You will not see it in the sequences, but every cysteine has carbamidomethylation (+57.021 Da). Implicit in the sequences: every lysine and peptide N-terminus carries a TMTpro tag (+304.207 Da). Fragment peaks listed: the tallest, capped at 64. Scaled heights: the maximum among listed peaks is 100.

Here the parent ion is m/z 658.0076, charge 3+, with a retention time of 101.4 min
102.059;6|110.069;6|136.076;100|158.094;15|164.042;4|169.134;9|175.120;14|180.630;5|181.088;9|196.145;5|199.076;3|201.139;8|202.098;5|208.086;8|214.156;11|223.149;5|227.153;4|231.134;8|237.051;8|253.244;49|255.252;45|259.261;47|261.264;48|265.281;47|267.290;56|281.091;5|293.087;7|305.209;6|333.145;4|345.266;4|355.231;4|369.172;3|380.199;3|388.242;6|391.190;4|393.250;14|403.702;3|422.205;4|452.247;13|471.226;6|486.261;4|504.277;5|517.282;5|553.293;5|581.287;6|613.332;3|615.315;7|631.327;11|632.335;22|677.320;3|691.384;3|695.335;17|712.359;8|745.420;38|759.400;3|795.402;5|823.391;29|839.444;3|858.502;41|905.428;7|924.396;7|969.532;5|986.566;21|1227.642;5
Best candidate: M[Oxidation]ENQYQLLQIESR
Assignment confidence: 99%
Calculated monoisotopic mass: 1971.0056 Da
Mass error: -2.4 ppm
Matched intensity: 41%
From protein: IKBKB interacting protein (Ikbip, G3I2N0)
Organism: Cricetulus griseus
Residues whose order the peaks leave open: E11-S12
Fragment annotation:
* 136.076 = imm(Y)
* 158.094 = y1-NH3
* 175.120 = y1
* 355.231 = internal QLL
* 391.190 = y3
* 452.247 = b1
* 486.261 = y4-H2O
* 504.277 = y4
* 553.293 = a2
* 581.287 = b2
* 615.315 = y5-NH3
* 632.335 = y5
* 677.320 = b3-H2O
* 695.335 = b3
* 745.420 = y6
* 795.402 = a4
* 823.391 = b4
* 858.502 = y7
* 969.532 = y8-NH3
* 986.566 = y8

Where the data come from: Biological source: Cricetulus griseus. Recorded for this sample: run type: fraction series; strain: CHO-K1 GS; material: cells; extract: tryptic peptides, high pH reversed-phase fraction; fraction: fraction 2. Cleaved with trypsin. Data acquired on timsTOF Pro.